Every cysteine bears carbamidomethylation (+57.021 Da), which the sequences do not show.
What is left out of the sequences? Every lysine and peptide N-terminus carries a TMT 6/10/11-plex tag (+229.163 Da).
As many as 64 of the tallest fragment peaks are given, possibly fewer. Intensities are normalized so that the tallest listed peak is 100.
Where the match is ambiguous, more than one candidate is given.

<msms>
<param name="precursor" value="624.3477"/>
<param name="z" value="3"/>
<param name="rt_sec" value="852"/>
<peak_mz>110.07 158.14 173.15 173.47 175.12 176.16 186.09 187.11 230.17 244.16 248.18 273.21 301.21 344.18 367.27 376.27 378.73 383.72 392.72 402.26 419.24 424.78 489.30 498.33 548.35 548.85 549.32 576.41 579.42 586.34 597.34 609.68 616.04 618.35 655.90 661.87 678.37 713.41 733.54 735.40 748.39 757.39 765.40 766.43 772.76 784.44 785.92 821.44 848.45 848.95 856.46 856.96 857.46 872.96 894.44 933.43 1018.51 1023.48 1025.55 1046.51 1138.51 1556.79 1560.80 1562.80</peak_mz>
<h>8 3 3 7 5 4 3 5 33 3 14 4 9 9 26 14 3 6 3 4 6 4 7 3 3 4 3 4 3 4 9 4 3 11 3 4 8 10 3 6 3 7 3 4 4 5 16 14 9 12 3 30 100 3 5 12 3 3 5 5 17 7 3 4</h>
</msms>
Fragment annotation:
- 230.17: tag ion
- 273.21: a1
- 301.21: b1
- 367.27: y2^2
- 376.27: y1
- 402.26: b2
- 424.78: y3^2
- 489.30: y4^2
- 549.32: b3
- 597.34: y6^2
- 618.35: prec-H2O^3
- 661.87: y7^2
- 678.37: b4
- 733.54: y2
- 735.40: y8^2
- 748.39: b9^2
- 765.40: b5
- 785.92: y9^2
- 894.44: b6
- 1023.48: b7
- 1138.51: b8
Interpretation: ATFESEEDKK
Match confidence: 99%
Mods: only the fixed ones; Matched intensity: 36%; Cleavages seen: 9 of 9; Protein match: Saccharopine dehydrogenase [NADP(+), L-glutamate-forming] (CTHT_0065790, G0SGC1); Neutral mass: 1870.021 Da; Residues whose order the peaks leave open: none

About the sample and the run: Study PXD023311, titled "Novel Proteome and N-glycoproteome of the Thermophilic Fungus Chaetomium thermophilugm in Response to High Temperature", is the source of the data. Sample species: Thermochaetoides thermophila. Recorded for this sample: strain: CGMCC 3.17990; material: mycelium; medium: CCM medium; time: 3 days growth; temperature: 30, 50 and 55 °C mixed in one TMT set; fraction: 6. The proteins underwent trypsin digestion. Spectra were recorded on Q Exactive Plus using HCD fragmentation.